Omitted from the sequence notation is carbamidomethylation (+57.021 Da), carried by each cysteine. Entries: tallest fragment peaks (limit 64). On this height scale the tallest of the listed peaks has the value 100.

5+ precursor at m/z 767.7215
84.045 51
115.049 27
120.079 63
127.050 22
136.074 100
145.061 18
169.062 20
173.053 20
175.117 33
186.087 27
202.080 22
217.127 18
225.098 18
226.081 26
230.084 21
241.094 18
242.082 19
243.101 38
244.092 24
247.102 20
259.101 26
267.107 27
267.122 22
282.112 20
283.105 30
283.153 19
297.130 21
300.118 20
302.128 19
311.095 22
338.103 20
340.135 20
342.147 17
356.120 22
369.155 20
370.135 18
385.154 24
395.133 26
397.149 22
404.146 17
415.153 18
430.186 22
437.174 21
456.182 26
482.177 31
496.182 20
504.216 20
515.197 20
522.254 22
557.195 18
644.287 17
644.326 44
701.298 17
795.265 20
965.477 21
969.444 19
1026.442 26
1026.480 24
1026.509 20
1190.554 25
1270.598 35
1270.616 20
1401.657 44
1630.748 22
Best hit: N[Deamidated]GGGSGSGGYNEGNSGGGQYFGGGQNDNPFGGNQNNQRR
Assignment confidence: low
Other contenders: none
Neutral mass: 3833.571 Da
Annotation: 120.079 -> imm F; 136.074 -> imm Y; 145.061 -> a2; 173.053 -> b2; 175.117 -> y1; 202.080 -> a3; 259.101 -> int(GNS); 356.120 -> b5-H2O; 415.153 -> int(NEGN); 522.254 -> y9++; 557.195 -> b8-H2O; 644.326 -> y11++; 969.444 -> y8-NH3; 1026.480 -> y9-NH3; 1190.554 -> y10; 1270.598 -> y11-NH3; 1401.657 -> y12; 1630.748 -> y14

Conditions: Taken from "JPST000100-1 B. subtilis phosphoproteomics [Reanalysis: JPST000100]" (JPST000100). organism=Bacillus subtilis. Sample details: extract: phosphopeptide enrichment. The enzyme used for digestion was trypsin. The mass spectrometer used for acquisition was TripleTOF 5600.